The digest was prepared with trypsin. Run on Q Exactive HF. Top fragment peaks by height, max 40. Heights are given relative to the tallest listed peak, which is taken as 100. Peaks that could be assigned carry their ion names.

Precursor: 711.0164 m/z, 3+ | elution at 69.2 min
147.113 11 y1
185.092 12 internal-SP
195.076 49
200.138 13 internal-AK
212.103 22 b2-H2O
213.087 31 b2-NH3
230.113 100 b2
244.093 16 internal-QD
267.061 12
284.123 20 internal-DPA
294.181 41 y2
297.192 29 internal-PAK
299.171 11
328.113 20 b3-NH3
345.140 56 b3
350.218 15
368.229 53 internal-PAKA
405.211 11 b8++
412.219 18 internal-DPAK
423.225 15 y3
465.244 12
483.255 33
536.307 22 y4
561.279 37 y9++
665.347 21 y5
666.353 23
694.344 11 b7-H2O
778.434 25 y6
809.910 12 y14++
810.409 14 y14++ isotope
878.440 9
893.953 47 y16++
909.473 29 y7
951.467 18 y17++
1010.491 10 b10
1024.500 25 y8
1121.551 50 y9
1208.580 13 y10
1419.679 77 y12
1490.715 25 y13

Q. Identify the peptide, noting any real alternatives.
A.
1. TQDPAKAPNSPDMLEIEFK (0.99)

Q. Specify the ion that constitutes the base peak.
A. The ion at m/z 230.113 is b2, corresponding to the first 2 residues (TQ), charge 1+.

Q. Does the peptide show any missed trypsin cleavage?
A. 1 left uncut: after K6.